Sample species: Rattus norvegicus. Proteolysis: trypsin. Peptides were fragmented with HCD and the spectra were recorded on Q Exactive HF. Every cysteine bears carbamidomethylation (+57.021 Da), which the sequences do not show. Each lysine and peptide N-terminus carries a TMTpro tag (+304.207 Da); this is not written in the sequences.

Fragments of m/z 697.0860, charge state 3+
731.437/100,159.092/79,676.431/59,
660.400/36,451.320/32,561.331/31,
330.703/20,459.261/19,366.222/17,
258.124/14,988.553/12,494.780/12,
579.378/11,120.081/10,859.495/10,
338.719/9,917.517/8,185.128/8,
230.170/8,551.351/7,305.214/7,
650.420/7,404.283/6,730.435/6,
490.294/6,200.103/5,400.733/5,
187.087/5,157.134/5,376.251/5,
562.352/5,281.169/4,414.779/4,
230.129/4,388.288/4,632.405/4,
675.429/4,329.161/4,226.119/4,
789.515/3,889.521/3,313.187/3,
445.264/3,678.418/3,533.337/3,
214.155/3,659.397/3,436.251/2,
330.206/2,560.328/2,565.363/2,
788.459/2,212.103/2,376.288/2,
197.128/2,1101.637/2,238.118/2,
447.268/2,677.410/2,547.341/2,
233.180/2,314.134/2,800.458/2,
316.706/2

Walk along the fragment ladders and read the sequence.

With m/z 697.0860 and charge 3+, the precursor has a neutral mass of 2088.236 Da.

y-ion ladder, read starting at the C-terminus, from H2O plus a proton (19.018):
y1 451.320: +432.302 = K(+304.21)
y2 579.378: +128.058 = Q
y3 676.431: +97.053 = P
y4 789.515: +113.084 = L/I
Step from the final y ion to the whole peptide (MH+): 1299.73 = an unread stretch

From the N-terminus, the b series, with one proton (1.007) as its origin:
b1 376.251: +375.244 = A with the terminal +304.21
b2 490.294: +114.043 = N
b3 561.331: +71.037 = A
b4 660.400: +99.069 = V
b5 731.437: +71.037 = A
b6 917.517: +186.080 = W
b7 988.553: +71.036 = A
b8 1101.637: +113.084 = L/I

Joining the ladders at b 1101.637 and y 789.515: 199.10 = a gap that fits A + Q (order open)

That gives ANAVAWAL[199.10 Da]LPQK; these steps do not settle the rest. Read L as L or I.

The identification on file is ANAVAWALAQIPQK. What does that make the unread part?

The gap of 199.10 is AQ, calculated 199.096.
Calculated mass 2088.234 Da; observed 2088.236 Da.

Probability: 99%
Peak identities:
* 451.320 = y1 +K
* 579.378 = y2 +Q
* 676.431 = y3 +P
* 338.719 = y3^2
* 789.515 = y4 +I
* 551.351 = y7^2 +LAQ
* 376.251 = b1 +A
* 490.294 = b2 +N
* 561.331 = b3 +A
* 660.400 = b4 +V
* 731.437 = b5 +A
* 917.517 = b6 +W
* 988.553 = b7 +A
* 1101.637 = b8 +L
* 562.352 = y2-17
* 330.206 = y3-17^2
* 533.337 = a3
* 632.405 = a4
* 889.521 = a6
* 157.134 = internal AL-28
* 185.128 = internal AL
* 200.103 = internal AQ
* 226.119 = internal PQ
* 230.129 = internal AW-28
* 258.124 = internal AW
* 313.187 = internal LAQ
* 329.161 = internal AWA
* 159.092 = immonium W
* 305.214 = tag ion